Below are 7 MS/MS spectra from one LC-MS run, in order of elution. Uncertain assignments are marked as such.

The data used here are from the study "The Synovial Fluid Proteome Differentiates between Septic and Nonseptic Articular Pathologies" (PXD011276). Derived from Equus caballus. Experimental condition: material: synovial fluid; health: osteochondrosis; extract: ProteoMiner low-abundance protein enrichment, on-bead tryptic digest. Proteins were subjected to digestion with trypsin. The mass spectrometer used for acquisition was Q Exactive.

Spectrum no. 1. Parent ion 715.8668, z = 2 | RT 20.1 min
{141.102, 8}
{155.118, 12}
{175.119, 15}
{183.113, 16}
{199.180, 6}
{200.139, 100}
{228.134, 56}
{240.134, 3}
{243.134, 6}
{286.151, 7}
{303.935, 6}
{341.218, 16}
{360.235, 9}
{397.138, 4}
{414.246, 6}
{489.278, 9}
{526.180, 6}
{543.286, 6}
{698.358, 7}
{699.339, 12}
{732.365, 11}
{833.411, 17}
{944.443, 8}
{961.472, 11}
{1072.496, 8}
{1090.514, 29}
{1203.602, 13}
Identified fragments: 200.139 a2, 228.134 b2, 1090.514 y8, 833.411 y6, 341.218 b3, 1203.602 y9, 732.365 y5, 961.472 y7, 489.278 y3, 944.443 y7-NH3, 1072.496 y8-H2O, 243.134 int IE
Putative peptide: NLIEQTNEE[+57.0215]RK
Assignment confidence: outside chance
Lower-ranked matches: NLIEQTNEERK[+57.0215] [outside chance]

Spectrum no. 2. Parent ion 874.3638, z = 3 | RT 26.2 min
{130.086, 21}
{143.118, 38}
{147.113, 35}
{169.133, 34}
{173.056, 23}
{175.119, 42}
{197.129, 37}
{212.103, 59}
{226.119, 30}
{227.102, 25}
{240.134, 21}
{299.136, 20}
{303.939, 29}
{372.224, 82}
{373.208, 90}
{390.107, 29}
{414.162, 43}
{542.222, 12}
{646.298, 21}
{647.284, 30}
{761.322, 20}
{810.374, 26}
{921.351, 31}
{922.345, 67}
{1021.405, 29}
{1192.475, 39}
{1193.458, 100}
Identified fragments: 1193.458 y10, 372.224 y3, 922.345 y7, 212.103 int PN, 414.162 int PNSD, 197.129 b2, 147.113 y1, 169.133 a2, 647.284 y5, 226.119 int PQ, 1021.405 y8, 173.056 int DG, 130.086 y1-NH3, 299.136 int PNS, 542.222 int PNSDQ
Putative peptide: VPNSDQKDSDGDGIGDVC[+57.0215]DN[+0.9840]C[+57.0215]PQK
Assignment confidence: uncertain
Lower-ranked matches: VPNSDQKDSDGDGIGDVC[+57.0215]DNC[+57.0215]PQ[+0.9840]K [outside chance]; VPN[+0.9840]SDQKDSDGDGIGDVC[+57.0215]DNC[+57.0215]PQK [outside chance]; VPNSDQ[+0.9840]KDSDGDGIGDVC[+57.0215]DNC[+57.0215]PQK [outside chance]
Protein's organism: Equus caballus

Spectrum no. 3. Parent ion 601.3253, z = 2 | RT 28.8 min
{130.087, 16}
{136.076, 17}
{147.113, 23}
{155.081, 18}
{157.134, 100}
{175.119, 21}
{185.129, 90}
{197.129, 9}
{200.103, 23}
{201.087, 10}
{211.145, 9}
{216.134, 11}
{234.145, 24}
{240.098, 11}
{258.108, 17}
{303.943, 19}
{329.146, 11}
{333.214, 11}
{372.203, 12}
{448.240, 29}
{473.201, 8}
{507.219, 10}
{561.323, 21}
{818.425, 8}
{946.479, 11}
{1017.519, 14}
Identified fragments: 157.134 a2, 185.129 b2, 448.240 y4, 234.145 y2, 147.113 y1, 200.103 int AAG, 561.323 y5, 258.108 int Q[+0.9840]Q, 130.087 y1-NH3, 1017.519 y10, 333.214 y3, 216.134 y2-H2O, 329.146 int AQ[+0.9840]Q, 946.479 y9, 201.087 int AQ[+0.9840], 818.425 y7
Putative peptide: LAAGAQ[+0.9840]QIDVSK
Assignment confidence: uncertain
Lower-ranked matches: LAAGAQQ[+0.9840]IDVSK [uncertain]
Protein's organism: Equus caballus

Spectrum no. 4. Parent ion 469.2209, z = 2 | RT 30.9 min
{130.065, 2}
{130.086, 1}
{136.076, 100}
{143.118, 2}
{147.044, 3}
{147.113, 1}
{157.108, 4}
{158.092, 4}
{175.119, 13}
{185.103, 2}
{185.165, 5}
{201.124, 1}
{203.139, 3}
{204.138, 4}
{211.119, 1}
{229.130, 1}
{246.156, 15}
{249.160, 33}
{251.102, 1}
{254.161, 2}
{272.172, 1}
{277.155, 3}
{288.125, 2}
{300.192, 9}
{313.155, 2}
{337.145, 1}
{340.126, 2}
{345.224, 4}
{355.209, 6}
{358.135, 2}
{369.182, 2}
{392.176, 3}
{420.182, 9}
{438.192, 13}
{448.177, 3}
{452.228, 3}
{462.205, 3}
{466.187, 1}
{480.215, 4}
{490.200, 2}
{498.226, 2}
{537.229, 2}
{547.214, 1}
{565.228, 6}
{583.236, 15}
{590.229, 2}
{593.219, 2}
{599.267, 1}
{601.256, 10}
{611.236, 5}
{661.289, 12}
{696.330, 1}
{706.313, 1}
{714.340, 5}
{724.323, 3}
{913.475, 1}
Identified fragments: 136.076 Imm-Y, 249.160 a2, 246.156 y2, 175.119 y1, 661.289 y5, 565.228 a4, 480.215 y4-H2O, 345.224 y3, 158.092 y1-NH3, 157.108 y1-H2O, 277.155 b2, 593.219 b4, 498.226 y4, 229.130 y2-NH3
Putative peptide: YLYEVAR plus an aluminium ion in place of three protons (+23.958 Da), site not determined
Assignment confidence: probable
Lower-ranked matches: none
Protein's organism: Equus caballus

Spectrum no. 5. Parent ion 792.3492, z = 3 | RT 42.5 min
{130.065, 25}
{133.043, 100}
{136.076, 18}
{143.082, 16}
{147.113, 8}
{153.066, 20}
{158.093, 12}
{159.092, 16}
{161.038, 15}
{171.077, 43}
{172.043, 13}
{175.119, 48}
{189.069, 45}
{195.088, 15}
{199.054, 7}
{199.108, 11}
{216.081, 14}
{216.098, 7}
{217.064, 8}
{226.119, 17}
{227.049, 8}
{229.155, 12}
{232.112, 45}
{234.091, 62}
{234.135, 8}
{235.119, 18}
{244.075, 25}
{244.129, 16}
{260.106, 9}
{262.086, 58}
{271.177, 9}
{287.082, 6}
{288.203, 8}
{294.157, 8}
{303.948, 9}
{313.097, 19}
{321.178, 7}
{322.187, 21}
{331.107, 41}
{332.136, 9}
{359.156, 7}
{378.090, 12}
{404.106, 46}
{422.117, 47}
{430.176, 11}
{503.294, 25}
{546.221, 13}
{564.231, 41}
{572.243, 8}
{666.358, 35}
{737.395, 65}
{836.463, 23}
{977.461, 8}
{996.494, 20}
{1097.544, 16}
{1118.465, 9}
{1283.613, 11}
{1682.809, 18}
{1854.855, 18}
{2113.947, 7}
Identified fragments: 133.043 a1, 737.395 y6, 234.091 a2, 262.086 b2, 175.119 y1, 422.117 b3, 404.106 b3-H2O, 232.112 int C[+57.0215]V-CO, 666.358 y5, 503.294 y4, 244.075 b2-H2O, 836.463 y7, 996.494 y8, 1682.809 y14, 1854.855 y16, 136.076 Imm-Y, 1097.544 y9, 159.092 Imm-W, 158.093 y1-NH3, 1283.613 y10, 271.177 y2-NH3, 260.106 int C[+57.0215]V, 977.461 y17^2, 288.203 y2, 216.098 int SQ, 2113.947 y18
Putative peptide: C[+57.0215]TC[+57.0215]VGN[+0.9840]GRGEWTC[+57.0215]VAYSQLR
Assignment confidence: favoured
Lower-ranked matches: none

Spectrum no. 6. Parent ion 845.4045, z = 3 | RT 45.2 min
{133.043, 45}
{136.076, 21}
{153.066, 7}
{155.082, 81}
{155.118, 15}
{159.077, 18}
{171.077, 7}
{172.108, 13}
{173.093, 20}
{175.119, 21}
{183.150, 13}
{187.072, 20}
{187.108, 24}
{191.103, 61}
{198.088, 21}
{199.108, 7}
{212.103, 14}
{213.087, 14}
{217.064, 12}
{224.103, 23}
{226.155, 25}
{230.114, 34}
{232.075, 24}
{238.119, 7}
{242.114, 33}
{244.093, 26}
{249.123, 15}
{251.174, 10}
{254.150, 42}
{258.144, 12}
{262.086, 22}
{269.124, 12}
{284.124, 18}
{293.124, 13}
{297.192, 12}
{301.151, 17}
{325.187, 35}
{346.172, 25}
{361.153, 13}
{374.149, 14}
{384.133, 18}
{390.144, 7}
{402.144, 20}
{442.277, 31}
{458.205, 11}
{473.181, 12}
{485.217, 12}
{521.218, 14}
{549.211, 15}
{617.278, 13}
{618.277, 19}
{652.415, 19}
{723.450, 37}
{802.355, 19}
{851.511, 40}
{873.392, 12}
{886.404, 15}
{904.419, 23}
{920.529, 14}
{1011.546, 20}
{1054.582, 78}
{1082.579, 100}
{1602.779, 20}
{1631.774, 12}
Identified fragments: 1082.579 b10, 1054.582 a10, 191.103 y2, 133.043 Imm-C(cam), 254.150 int PGV, 851.511 b8, 723.450 b7, 325.187 int PGVA, 242.114 int PGS, 442.277 b4, 187.108 b2, 904.419 y9, 224.103 int PGS-H2O, 173.093 y2-H2O, 1011.546 b9, 402.144 int PGSC[+57.0215], 652.415 b6, 301.151 y3-H2O, 886.404 y9-H2O, 549.211 int PGSC[+57.0215]F, 485.217 int PGVAC[+57.0215], 390.144 int C[+57.0215]TQ
Putative peptide: VSVRPLAQC[+57.0215]APGSC[+57.0215]FPGVAC[+57.0215]TQTA
Assignment confidence: probable
Lower-ranked matches: none
Theoretical neutral mass: 2533.1876 Da
Error: +1.6 ppm
Intensity explained: 50%
Protein's organism: Equus caballus
Residues the ladder does not order: V1-S2, V3-R4, P5-L6, P11-F15, P16-Q22, T23-A24

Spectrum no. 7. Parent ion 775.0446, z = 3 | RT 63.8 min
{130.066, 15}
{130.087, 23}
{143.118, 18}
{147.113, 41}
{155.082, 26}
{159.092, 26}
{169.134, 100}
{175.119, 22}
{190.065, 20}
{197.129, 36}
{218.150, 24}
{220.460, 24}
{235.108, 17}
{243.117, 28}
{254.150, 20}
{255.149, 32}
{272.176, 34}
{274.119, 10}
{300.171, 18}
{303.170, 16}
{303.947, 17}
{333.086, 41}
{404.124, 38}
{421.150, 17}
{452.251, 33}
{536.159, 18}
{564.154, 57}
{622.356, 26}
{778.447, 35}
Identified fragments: 169.134 int PV-CO, 564.154 b4, 333.086 b2, 147.113 y1, 404.124 b3, 197.129 int PV, 778.447 y8, 452.251 y4, 622.356 y6, 155.082 int GP, 218.150 y2, 130.087 y1-NH3, 254.150 int PVG, 190.065 a1, 536.159 a4, 235.108 int FS, 303.170 y6-NH3^2
Putative peptide: [+57.0215]-C[+57.0215]DAC[+57.0215]PVGFSGPVLQGVGISFAK
Assignment confidence: uncertain
Lower-ranked matches: none